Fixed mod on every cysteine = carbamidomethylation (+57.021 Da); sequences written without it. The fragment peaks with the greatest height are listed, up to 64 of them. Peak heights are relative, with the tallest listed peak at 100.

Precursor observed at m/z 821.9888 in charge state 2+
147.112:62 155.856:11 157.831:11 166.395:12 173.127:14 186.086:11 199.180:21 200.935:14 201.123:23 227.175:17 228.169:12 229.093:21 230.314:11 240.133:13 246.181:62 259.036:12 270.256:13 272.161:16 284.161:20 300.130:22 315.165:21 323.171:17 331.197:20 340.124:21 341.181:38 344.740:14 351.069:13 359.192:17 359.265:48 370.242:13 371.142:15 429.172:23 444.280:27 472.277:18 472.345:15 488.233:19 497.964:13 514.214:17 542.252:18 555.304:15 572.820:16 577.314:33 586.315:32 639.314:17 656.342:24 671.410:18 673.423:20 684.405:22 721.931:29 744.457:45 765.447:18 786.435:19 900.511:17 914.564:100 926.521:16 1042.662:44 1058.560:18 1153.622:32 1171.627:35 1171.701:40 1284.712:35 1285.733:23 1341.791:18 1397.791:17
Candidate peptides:
  LSTGIEKGIANSILVK [0.99]
Modifications: none
Calculated monoisotopic mass: 1641.9665 Da
Mass error: -2.1 ppm
Share of listed intensity explained: 68%
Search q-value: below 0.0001
Source protein: Enolase (eno, A5FN12)
Measured neutral mass: 1641.963 Da
Peak labels:
mz,ion
914.564,y9+
147.112,y1+
246.181,y2+
359.265,y3+
744.457,y7+
1042.662,y10+
1171.701,y11+
341.181,b4-H2O+
1171.627,b12+
1284.712,b13+
577.314,b12-H2O++
1153.622,b12-H2O+
586.315,b12++
721.931,y14++
444.280,a5+
201.123,b2+
199.180,internal IL-CO
315.165,internal EKG
284.161,b3-H2O+
673.423,y6+
331.197,a4+
786.435,b8+
671.410,y13++
472.277,b5+
765.447,y15++
1341.791,y13+
359.192,b4+
227.175,internal IL
1397.791,b14+
272.161,internal TGI
472.345,y4+
173.127,a2+
370.242,internal KGIA
228.169,y2-H2O+
186.086,internal AN

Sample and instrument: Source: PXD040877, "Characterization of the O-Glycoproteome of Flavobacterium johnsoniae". Taxon: Flavobacterium johnsoniae UW101. Sample details: strain: UW101; extract: SDS-PAGE gel bands, trypsin digest. Peptides were produced with trypsin as the protease. Data were collected on Orbitrap Fusion Lumos.